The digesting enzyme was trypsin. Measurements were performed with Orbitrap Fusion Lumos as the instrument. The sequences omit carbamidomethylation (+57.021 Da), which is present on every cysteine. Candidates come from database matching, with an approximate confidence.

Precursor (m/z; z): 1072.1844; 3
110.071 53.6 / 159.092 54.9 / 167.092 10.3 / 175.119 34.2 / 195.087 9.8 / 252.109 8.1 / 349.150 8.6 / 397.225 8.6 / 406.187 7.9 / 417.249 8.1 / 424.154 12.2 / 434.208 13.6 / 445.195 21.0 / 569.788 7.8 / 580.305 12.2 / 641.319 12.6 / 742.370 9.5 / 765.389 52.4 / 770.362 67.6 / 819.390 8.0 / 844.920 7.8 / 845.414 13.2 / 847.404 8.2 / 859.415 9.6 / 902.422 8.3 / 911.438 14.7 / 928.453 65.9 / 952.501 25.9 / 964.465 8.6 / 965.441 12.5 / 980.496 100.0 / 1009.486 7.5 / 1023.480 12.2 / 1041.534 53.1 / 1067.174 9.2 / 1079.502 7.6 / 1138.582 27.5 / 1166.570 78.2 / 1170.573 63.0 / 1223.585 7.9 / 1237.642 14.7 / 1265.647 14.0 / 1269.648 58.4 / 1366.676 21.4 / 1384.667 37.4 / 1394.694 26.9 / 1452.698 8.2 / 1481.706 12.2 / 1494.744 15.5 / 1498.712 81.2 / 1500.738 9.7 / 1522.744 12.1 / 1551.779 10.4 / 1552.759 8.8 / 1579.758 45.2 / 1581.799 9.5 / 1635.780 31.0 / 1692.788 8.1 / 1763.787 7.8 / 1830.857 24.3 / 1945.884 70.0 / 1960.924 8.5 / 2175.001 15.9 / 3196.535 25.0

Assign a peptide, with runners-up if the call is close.
CQRPVEPLWVEGAGHNDVELYGQYLER (99%)

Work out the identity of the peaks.
980.496 -> b8 | 1498.712 -> y12 | 1166.570 -> b9 | 1945.884 -> b17 | 770.362 -> b6 | 928.453 -> y7 | 1170.573 -> y9 | 1269.648 -> y10 | 159.092 -> imm W | 110.071 -> imm H | 1041.534 -> y8 | 765.389 -> y6 | 1579.758 -> b14 | 1384.667 -> y11 | 175.119 -> y1 | 1635.780 -> y13 | 1138.582 -> a9 | 1394.694 -> b11 | 952.501 -> a8 | 1830.857 -> b16 | 1366.676 -> y11-H2O | 445.195 -> b3 | 1494.744 -> a13 | 1237.642 -> a10 | 911.438 -> y7-NH3 | 1265.647 -> b10 | 434.208 -> b7^2 | 641.319 -> b5 | 580.305 -> y4 | 424.154 -> int GHND | 1481.706 -> y12-NH3 | 1522.744 -> b13 | 1551.779 -> a14 | 167.092 -> int GH-CO | 195.087 -> int GH | 742.370 -> a6 | 349.150 -> int YGQ | 397.225 -> int PLW | 902.422 -> y16-NH3^2 | 1692.788 -> y14 | 252.109 -> int HN | 417.249 -> y3

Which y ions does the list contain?
y1, y3, y4, y6, y7, y8, y9, y10, y11, y12, y13 and y14.

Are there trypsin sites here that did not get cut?
No missed cleavages.

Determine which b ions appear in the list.
b3, b5, b6, b7, b8, b9, b10, b11, b13, b14, b16 and b17.

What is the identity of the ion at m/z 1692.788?
That peak, m/z 1692.788, is y14: the last 14 residues (GHNDVELYGQYLER), charge 1+.